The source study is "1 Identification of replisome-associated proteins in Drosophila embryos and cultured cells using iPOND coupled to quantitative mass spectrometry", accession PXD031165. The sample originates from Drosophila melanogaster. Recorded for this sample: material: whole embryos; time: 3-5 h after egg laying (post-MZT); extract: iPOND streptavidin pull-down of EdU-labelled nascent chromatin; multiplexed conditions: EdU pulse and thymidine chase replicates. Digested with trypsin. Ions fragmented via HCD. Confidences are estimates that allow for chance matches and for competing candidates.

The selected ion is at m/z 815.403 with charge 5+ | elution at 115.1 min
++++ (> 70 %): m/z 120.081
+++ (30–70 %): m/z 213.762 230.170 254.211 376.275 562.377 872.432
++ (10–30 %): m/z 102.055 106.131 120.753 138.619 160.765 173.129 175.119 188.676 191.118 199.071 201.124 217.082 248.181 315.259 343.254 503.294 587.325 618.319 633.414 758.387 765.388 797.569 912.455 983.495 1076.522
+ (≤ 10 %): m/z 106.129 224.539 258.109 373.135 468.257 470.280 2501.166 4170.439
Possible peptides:
  [TMT6plex]-IEDGNNFGVSIQEDTLAEIQTVESEAAAFFDQISR | 90%
PTMs: a TMT 6/10/11-plex tag on the N-terminus; Formula: C174[13C]4H275N44[15N]O64; Backbone bonds with an ion: 11 of 34; Taxon: Drosophila melanogaster; Precursor neutral mass: 4071.979 Da
Identified fragments: E immonium = 102.06 | F immonium = 120.08 | SI-CO internal = 173.13 | y1 = 175.12 | DT-H2O internal = 199.07 | SI internal = 201.12 | DT internal = 217.08 | intact tag = 230.17 | QE internal = 258.11 | a1 = 315.26 | b1 = 343.25 | QED internal = 373.14 | y4 = 503.29 | b3 = 587.33 | y5 = 618.32 | b5 = 758.39 | y6 = 765.39 | b6 = 872.43 | y7 = 912.46 | y8 = 983.50 | b8 = 1076.52